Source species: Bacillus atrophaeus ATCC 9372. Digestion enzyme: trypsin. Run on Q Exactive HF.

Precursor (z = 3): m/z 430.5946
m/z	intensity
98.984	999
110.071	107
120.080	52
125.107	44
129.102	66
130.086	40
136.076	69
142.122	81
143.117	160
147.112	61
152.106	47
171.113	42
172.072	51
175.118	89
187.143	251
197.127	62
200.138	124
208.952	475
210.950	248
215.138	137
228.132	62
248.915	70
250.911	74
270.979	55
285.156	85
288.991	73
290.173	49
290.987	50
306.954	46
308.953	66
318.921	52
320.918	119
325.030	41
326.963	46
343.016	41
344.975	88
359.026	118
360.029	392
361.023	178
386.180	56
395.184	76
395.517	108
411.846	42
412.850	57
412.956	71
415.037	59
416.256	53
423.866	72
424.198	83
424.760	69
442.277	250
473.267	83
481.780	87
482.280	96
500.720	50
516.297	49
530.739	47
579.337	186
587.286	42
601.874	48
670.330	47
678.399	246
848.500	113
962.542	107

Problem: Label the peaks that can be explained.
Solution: 175.118 [y1 +R], 442.277 [y4 +PAV], 579.337 [y5 +H], 290.173 [y5²⁺], 678.399 [y6 +V], 962.542 [y9 +NGI], 481.780 [y9²⁺], 215.138 [b2 +LT], 848.500 [b8], 424.760 [b8²⁺], 473.267 [y9-NH3²⁺], 197.127 [b2-H2O], 187.143 [a2], 285.156 [internal-LNG], 110.071 [immonium H], 482.280 [y9²⁺+i]

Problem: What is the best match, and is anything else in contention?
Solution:
1. LTLNGIVHPAVR, probability 99%